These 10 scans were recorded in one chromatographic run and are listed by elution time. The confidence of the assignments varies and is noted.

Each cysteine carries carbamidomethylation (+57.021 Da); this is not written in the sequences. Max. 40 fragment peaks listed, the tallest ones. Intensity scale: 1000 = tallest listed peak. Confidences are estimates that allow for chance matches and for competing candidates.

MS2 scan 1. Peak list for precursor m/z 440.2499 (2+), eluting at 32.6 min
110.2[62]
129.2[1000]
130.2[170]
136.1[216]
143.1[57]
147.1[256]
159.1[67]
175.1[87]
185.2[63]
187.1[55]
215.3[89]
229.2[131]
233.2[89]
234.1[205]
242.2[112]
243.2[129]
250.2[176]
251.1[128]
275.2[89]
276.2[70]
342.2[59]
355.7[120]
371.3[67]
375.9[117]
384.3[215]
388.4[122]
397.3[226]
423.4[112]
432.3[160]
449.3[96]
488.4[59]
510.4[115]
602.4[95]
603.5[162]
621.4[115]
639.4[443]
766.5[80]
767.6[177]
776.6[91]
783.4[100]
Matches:
  NYDVIKK: moderate
Neutral mass: 878.485 Da
What each peak is: 147.1 = y1; 275.2 = y2; 388.4 = y3; 602.4 = y5; 129.2 = y1-H2O; 371.3 = y3-NH3; 250.2 = a2; 136.1 = Y immonium

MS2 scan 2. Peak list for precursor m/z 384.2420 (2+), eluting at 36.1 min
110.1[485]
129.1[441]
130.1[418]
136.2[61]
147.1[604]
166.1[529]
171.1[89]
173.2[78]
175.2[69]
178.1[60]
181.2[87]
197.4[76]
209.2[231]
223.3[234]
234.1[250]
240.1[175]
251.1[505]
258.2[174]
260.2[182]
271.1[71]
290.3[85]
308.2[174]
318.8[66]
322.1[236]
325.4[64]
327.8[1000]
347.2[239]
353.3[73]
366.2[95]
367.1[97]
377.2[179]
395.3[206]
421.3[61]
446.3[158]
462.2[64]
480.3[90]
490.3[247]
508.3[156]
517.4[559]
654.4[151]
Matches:
  IHAVSIK: very strong
Mods: none | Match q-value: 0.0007 | Neutral mass: 766.469 Da | Residues whose order the peaks leave open: none
What each peak is: 147.1 = y1; 260.2 = y2; 347.2 = y3; 446.3 = y4; 517.4 = y5; 654.4 = y6; 327.8 = y6++; 251.1 = b2; 322.1 = b3; 421.3 = b4; 508.3 = b5; 129.1 = y1-H2O; 318.8 = y6-H2O++; 234.1 = b2-NH3; 490.3 = b5-H2O; 223.3 = a2; 480.3 = a5; 110.1 = H immonium

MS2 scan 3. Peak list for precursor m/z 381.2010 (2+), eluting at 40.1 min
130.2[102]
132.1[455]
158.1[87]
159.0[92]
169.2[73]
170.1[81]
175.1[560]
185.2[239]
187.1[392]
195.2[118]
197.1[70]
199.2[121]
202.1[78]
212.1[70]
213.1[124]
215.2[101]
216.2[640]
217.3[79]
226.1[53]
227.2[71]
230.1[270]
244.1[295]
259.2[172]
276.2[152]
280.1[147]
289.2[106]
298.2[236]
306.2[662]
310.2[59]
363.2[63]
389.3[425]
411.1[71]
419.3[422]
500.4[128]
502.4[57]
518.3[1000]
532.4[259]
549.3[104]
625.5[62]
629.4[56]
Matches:
  EGGVFPR: weak
Neutral mass: 760.387 Da
What each peak is: 175.1 = y1; 419.3 = y3; 518.3 = y4; 187.1 = b2; 244.1 = b3; 158.1 = y1-NH3; 226.1 = b3-H2O; 159.0 = a2; 216.2 = a3

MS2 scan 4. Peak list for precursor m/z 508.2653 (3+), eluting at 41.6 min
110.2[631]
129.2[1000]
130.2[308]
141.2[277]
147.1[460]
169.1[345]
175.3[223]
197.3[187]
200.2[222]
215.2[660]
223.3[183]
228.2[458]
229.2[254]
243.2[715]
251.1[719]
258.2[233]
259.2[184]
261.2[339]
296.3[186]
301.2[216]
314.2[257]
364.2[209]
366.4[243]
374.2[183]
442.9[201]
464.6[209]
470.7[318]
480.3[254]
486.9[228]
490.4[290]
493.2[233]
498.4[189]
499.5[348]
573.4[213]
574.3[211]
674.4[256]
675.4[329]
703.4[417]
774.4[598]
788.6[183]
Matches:
  (+42.01)-AHIEKQAGELQEK: strong
Mods: acetylation on the N-terminus | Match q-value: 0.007 | Neutral mass: 1521.774 Da | Residues whose order the peaks leave open: K5-Q6, G8-L10, Q11-E12
What each peak is: 147.1 = y1; 703.4 = y6; 774.4 = y7; 470.7 = y12+++; 251.1 = b2; 364.2 = b3; 493.2 = b4; 374.2 = b10+++; 129.2 = y1-H2O; 258.2 = y2-H2O; 442.9 = y8-H2O++; 366.4 = b6-H2O++; 110.2 = H immonium

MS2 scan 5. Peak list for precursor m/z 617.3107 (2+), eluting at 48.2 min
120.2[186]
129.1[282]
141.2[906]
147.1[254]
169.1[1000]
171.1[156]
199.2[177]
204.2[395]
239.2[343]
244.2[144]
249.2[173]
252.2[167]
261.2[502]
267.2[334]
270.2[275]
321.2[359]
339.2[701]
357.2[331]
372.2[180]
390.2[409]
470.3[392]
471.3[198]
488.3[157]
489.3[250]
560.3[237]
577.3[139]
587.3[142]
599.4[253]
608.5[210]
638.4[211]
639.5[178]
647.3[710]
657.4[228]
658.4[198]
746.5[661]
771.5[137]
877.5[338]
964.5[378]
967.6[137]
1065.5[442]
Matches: unknown
Neutral mass: 1232.607 Da

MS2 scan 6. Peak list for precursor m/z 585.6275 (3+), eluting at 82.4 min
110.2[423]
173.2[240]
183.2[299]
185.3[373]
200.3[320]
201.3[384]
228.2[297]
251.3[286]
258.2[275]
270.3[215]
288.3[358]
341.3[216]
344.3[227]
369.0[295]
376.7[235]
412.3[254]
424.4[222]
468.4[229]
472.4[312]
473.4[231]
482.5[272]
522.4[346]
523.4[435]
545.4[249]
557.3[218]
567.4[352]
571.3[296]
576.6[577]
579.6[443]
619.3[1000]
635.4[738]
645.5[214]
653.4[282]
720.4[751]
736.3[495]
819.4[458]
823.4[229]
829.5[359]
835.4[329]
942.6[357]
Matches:
  M(+15.99)FTGSIVALVTPMDEK: strong
Mods: oxidation on M1 | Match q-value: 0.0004 | Neutral mass: 1753.861 Da | Residues whose order the peaks leave open: M1-I6, V7-A8, M13-K16
What each peak is: 522.4 = y4; 619.3 = y5; 720.4 = y6; 819.4 = y7; 653.4 = b6; 823.4 = b8; 412.3 = b8++; 258.2 = y2-H2O; 635.4 = b6-H2O; 579.6 = precursor-H2O+++

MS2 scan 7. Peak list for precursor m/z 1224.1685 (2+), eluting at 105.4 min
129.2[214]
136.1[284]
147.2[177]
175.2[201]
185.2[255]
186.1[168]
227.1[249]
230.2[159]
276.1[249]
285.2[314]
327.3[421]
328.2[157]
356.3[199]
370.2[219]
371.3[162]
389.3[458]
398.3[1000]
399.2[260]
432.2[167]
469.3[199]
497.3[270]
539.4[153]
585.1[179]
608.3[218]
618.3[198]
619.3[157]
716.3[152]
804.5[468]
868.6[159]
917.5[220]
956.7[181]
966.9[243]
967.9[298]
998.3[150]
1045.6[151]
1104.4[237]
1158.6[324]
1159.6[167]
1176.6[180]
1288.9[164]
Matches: no reliable match
Neutral mass: 2446.322 Da

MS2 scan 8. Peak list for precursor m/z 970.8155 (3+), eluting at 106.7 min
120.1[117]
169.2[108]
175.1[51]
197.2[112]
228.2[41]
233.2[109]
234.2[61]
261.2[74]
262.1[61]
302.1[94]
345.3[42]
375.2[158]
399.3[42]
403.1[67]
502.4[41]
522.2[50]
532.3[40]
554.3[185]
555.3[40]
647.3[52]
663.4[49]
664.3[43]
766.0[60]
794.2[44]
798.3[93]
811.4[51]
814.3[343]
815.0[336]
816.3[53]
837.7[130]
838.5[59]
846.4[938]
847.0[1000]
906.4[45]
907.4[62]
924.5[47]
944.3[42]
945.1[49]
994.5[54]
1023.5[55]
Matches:
  FLNFTGMLVPVPPGFNTYVM(+15.99)DHIER: very strong
Mods: oxidation on M20 | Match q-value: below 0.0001 | Protein: Uncharacterized protein (SPN3US_0214, G5DEV7) | Neutral mass: 2909.425 Da | Residues whose order the peaks leave open: F1-L2, T5-M7, P10-V11, P12-F15, N16-V19, M20-D21, H22-E24
What each peak is: 175.1 = y1; 554.3 = y4; 816.3 = y6; 647.3 = y10++; 846.4 = y14++; 994.5 = y17++; 261.2 = b2; 375.2 = b3; 522.2 = b4; 811.4 = b7; 924.5 = b8; 1023.5 = b9; 399.3 = y3-H2O; 663.4 = b6-NH3; 906.4 = b8-H2O; 907.4 = b8-NH3; 233.2 = a2; 798.3 = y6-H2O or y13++; 837.7 = y14-H2O++ or y14-NH3++; 120.1 = F immonium; 555.3 = y4 isotope

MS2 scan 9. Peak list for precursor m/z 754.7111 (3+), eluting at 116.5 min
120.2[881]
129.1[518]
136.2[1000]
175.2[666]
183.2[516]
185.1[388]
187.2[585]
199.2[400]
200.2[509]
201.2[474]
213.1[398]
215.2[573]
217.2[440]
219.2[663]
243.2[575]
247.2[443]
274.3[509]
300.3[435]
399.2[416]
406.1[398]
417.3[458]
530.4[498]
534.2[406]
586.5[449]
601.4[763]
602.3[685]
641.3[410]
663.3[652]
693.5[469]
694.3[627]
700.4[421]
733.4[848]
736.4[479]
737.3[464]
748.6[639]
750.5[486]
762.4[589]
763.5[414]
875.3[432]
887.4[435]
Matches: not identified
Neutral mass: 2261.111 Da

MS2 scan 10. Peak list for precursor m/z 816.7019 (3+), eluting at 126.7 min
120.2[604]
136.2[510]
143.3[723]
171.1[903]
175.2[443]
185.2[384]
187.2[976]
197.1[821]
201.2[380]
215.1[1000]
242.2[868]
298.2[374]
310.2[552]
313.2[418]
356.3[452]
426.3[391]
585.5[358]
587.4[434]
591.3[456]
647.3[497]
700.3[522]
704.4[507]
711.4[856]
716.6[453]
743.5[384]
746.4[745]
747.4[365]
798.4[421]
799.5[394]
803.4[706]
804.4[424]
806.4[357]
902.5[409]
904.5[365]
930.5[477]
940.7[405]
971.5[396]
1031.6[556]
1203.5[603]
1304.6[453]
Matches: no reliable match
Neutral mass: 2447.084 Da

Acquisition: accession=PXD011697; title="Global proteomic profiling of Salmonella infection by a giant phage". The biological material was derived from Salmonella phage SPN3US. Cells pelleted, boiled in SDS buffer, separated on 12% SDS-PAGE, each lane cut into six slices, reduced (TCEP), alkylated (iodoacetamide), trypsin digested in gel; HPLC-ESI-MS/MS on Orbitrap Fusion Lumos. Experimental condition: material: cells; medium: M9CA medium with glucose. The protease used was trypsin. Run on Orbitrap Fusion Lumos. Fragments were measured at unit resolution, so match them within 0.5 m/z.